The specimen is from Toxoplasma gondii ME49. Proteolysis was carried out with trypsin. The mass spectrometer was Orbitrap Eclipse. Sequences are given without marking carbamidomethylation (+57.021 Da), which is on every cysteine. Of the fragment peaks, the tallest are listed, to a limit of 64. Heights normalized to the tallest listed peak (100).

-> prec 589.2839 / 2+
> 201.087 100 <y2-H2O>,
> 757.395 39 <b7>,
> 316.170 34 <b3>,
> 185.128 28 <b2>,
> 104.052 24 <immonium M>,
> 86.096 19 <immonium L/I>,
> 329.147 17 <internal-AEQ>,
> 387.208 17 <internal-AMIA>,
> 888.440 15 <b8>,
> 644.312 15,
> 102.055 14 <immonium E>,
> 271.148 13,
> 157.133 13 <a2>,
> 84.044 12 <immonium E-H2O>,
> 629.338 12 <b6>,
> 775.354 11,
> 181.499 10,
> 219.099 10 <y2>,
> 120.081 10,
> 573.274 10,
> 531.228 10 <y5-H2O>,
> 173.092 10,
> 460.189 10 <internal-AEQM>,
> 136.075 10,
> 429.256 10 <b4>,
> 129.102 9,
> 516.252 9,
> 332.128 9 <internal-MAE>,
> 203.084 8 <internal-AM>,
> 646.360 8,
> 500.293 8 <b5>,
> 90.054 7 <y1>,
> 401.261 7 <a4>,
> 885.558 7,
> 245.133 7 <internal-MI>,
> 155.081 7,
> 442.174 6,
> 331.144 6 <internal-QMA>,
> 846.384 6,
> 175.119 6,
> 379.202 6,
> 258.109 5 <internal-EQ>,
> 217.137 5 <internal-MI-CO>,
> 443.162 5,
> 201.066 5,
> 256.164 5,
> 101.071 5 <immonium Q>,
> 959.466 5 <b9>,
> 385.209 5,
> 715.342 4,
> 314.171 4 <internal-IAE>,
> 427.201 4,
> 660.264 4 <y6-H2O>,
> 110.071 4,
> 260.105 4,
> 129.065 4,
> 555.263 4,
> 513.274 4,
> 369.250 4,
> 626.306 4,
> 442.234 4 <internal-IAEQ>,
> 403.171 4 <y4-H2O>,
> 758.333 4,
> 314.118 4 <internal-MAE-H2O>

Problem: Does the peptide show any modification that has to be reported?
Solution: Modifications to report: none.

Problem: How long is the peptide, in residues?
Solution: Residue count: 11.

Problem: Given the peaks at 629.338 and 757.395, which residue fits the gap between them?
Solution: The interval measures 128.057 and matches glutamine (Q), residue mass 128.059.

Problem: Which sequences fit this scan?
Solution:
#1 IAMIAEQMAEA [0.99]

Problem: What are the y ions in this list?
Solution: y1 and y2.

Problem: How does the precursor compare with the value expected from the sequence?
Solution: Expected m/z 589.2832; deviation +1.2 ppm.